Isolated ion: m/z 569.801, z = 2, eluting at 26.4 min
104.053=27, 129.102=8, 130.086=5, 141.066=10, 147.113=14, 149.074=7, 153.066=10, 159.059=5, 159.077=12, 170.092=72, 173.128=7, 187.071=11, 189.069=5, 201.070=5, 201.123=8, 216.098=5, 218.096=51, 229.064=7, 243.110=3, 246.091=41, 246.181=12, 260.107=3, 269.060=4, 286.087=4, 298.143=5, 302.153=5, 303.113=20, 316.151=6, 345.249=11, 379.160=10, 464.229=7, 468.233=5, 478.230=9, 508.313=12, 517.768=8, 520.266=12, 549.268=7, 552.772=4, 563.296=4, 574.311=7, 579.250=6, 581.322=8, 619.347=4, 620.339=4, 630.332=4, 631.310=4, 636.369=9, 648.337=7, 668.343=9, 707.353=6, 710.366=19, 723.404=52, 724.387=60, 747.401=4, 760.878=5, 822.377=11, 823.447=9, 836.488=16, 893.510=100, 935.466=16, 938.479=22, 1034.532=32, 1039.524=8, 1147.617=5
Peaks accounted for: {"147.113": "y1", "246.181": "y2", "345.249": "y3", "508.313": "y4", "636.369": "y5", "723.404": "y6", "836.488": "y7", "893.510": "y8", "246.091": "b2", "303.113": "b3", "129.102": "y1-H2O", "130.086": "y1-NH3", "619.347": "y5-NH3", "229.064": "b2-NH3", "286.087": "b3-NH3", "218.096": "a2", "173.128": "internal LS-CO", "189.069": "internal MG", "201.123": "internal LS", "216.098": "internal SQ", "302.153": "internal MGL", "379.160": "internal SQY", "478.230": "internal SQYV", "104.053": "imm M"}
ID: NMGLSQYVVK
Chance of being right: 0.99
Mods: none; Molecular formula: C50H83N13O15S; Monoisotopic mass: 1137.5852 Da; Bonds covered: 8 of 9; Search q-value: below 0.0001; Protein: Succinate--CoA ligase [ADP-forming] subunit beta (sucC, B2UMH5); Position in protein: 37-46; Protein's organism: Akkermansia muciniphila
Another precursor seems to contribute: GEGQGMLVLDKDMSAR, charge 3, m/z 569.62; its peaks: b2 187.071, y4 464.229, y6 707.353, y7 822.377, y8 935.466, y9 1034.532, y10 1147.617

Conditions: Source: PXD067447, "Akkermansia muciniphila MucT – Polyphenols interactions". The sample is from Akkermansia muciniphila ATCC BAA-835. Sample details: strain: MucT (ATCC BAA-835); material: cells; medium: basal medium; treatment: vehicle control; time: 21 h. Enzyme used for proteolysis: trypsin. Instrument and fragmentation method: Orbitrap Exploris 480, HCD.